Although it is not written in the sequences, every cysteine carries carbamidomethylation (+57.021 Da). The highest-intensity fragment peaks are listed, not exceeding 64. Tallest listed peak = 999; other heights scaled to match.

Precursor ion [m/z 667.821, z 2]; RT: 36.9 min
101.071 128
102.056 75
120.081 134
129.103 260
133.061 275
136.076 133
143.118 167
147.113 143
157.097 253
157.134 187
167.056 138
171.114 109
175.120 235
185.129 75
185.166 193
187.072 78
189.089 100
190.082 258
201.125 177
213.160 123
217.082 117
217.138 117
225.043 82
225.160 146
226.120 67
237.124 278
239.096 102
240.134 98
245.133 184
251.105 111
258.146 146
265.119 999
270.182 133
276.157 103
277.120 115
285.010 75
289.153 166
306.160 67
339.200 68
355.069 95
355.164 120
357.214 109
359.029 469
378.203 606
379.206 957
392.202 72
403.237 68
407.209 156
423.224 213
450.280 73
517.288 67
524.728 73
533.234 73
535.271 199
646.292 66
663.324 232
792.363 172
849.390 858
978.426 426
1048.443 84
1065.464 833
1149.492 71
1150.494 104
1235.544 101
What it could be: {"VGLSEGEQQTMR": 0.99}
Formula: C53H91N17O21S; Calculated monoisotopic mass: 1333.6296 Da; Backbone bonds with an ion: 10 of 11; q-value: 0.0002
Peaks accounted for: 101.07 imm Q; 102.06 imm E; 129.10 a2; 157.10 b2; 175.12 y1; 240.13 int GLS-H2O; 258.15 int GLS; 270.18 b3; 306.16 y2; 339.20 b4-H2O; 357.21 b4; 407.21 y3; 524.73 y9-NH3++; 533.23 y9++; 535.27 y4; 646.29 y5-NH3; 663.32 y5; 792.36 y6; 849.39 y7; 978.43 y8; 1048.44 y9-NH3; 1065.46 y9

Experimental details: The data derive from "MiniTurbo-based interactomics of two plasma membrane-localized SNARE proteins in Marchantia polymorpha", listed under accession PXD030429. The biological material was derived from Marchantia polymorpha. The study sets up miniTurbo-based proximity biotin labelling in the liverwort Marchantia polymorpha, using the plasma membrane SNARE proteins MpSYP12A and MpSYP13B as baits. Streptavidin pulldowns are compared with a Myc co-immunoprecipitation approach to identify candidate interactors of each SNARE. The peptides come from proteins digested with trypsin. Fragmentation was carried out by HCD, with Q Exactive as the instrument.